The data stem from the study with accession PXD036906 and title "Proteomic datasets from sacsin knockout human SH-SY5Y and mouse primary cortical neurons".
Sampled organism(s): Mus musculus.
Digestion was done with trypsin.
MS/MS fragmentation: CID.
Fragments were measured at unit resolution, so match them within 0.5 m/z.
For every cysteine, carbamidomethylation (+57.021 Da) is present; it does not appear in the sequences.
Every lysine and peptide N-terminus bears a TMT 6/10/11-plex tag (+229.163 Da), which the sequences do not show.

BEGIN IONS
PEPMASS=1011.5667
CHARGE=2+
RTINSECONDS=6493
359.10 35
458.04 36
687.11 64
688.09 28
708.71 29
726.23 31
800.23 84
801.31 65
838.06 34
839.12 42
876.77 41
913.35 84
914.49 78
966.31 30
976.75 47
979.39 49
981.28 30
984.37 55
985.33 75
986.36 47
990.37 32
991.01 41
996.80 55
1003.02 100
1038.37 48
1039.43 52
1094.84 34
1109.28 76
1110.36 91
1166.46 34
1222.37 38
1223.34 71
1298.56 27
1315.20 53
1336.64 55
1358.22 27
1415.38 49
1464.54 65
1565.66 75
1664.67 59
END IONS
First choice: EVTGALIASLINCYIR (0.90)
Molecular formula: C87[13C]4H153N22[15N]O26S
Calculated mass: 2021.1182 Da
Backbone bonds with an ion: 6 of 15
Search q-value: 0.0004
Source protein: Nuclear pore complex protein Nup155 (Nup155, Q99P88)
Protein positions: 832-847
Measured neutral mass: 2021.119 Da
What each peak is:
359.10: b1
458.04: b2
687.11: b5
688.09: b5 isotope
800.23: b6
913.35: b7
966.31: b8-H2O
984.37: b8
1038.37: y8
1109.28: y9
1166.46: b10-H2O
1222.37: y10